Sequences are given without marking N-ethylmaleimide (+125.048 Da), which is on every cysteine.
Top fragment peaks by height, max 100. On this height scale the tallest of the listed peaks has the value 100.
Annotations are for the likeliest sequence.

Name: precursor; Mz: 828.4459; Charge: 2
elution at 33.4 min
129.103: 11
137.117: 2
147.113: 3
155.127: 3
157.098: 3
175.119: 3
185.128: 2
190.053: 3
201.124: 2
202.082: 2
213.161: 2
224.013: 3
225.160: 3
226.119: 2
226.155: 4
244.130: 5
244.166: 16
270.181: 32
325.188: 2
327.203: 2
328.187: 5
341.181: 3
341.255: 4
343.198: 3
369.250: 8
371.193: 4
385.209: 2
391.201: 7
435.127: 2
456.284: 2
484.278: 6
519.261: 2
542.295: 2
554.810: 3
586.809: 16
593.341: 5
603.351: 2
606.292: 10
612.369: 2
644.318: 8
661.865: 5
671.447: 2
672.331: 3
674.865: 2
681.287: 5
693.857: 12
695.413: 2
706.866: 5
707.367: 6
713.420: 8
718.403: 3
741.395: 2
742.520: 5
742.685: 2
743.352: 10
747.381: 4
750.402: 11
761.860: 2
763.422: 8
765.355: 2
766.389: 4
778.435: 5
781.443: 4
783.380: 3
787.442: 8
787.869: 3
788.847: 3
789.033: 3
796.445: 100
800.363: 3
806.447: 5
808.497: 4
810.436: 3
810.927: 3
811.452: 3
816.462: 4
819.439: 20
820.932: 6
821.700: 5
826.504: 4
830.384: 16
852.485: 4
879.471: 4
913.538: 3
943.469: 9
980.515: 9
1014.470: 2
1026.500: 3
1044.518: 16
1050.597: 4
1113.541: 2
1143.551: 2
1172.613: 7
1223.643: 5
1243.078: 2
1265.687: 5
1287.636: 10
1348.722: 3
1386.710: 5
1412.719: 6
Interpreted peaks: y1 147.113, y2 244.166, y3 391.201, y4 519.261, y5 606.292, y6 743.352, y7 830.384, y8 943.469, y9 1044.518, y10 1172.613, y10++ 586.809, y11 1287.636, y11++ 644.318, y12 1386.710, y12++ 693.857, y13++ 750.402, b2 157.098, b3 270.181, b4 369.250, b5 484.278, b6 612.369, b7 713.420, b8 826.504, b9 913.538, b10 1050.597, b12 1265.687, b13 1412.719, b13++ 706.866, y2-H2O 226.155, y3-CH4SO 327.203, y5-CH4SO 542.295, y7-CH4SO 766.389, y8-CH4SO 879.471, y9-CH4SO 980.515, y9-H2O 1026.500, y10-CH4SO++ 554.810, y11-CH4SO 1223.643, y13-CH4SO++ 718.403, y13-H2O++ 741.395, b7-H2O 695.413, b8-H2O 808.497, b13-CH4SO 1348.722, a2 129.103, a4 341.255, a5 456.284, p-CH4SO++ 796.445, p-H2O++ 819.439, LS internal 201.124, VI internal 213.161, DK internal 244.130, IVD internal 328.187, VDK internal 343.198, b13++ isotope 707.367
Potential peptides: {"GVIVDKTLSHSQM[Oxidation]PK": "99%"}
Elemental formula: C71H122N20O23S; Theoretical neutral mass: 1654.8712 Da; Bond coverage: 13 of 14; Observed mass: 1654.877 Da

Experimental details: Taxon: Drosophila melanogaster. The sample: strain: S2R+; material: cells; silac mix: Hakai knockdown (heavy) vs lacZ control knockdown (light), forward. Digest: trypsin. Instrument = Q Exactive Plus; fragmentation = HCD.